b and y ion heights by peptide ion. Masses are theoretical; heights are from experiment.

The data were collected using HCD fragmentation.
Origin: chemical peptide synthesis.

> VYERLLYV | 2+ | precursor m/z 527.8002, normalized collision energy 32
'118.0863' '0.23' [y1] | '263.1390' '0.08' [b2] | '274.6450' '0.01' [b4^2+]
'281.1496' '0.39' [y2] | '331.1870' '0.03' [b5^2+] | '548.2827' '0.18' [b4]
'661.3668' '0.29' [b5] | '663.4188' '0.10' [y5] | '774.4509' '1.00' [b6]
'792.4614' '0.71' [y6] | '937.5142' '0.34' [b7] | '955.5247' '0.55' [y7]

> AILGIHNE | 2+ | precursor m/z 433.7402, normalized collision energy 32
'148.0604' '0.02' [y1] | '185.1284' '0.55' [b2] | '262.1034' '0.13' [y2]
'298.2125' '0.01' [b3] | '341.6796' '0.04' [y6^2+] | '355.2340' '0.02' [b4]
'399.1623' '1.00' [y3] | '512.2463' '0.13' [y4] | '569.2678' '0.61' [y5]
'682.3519' '0.89' [y6] | '795.4359' '0.02' [y7]

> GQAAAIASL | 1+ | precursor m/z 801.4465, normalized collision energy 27
'132.1019' '0.03' [y1] | '219.1339' '0.04' [y2] | '257.1244' '0.09' [b3]
'290.1711' '0.04' [y3] | '328.1616' '0.15' [b4] | '399.1987' '0.58' [b5]
'403.2551' '0.07' [y4] | '474.2922' '0.11' [y5] | '512.2827' '1.00' [b6]
'545.3293' '0.04' [y6] | '583.3198' '0.76' [b7] | '670.3519' '0.61' [b8]

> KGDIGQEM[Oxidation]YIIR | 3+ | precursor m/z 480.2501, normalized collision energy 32
'175.1190' '0.27' [y1] | '186.1237' '0.02' [b2] | '201.1472' '0.01' [y3^2+]
'236.1317' '0.02' [b5^2+] | '288.2030' '0.47' [y2] | '300.1610' '0.03' [b6^2+]
'301.1506' '0.11' [b3] | '356.1965' '0.01' [y5^2+] | '364.6823' '0.03' [b7^2+]
'401.2871' '0.53' [y3] | '414.2347' '0.24' [b4] | '438.2000' '0.02' [b8^2+]
'471.2562' '0.17' [b5] | '564.3504' '1.00' [y4] | '599.3148' '0.24' [b6]
'711.3858' '0.16' [y5] | '728.3574' '0.26' [b7] | '840.4284' '0.08' [y6]
'875.3928' '0.07' [b8] | '1038.4561' '0.02' [b9]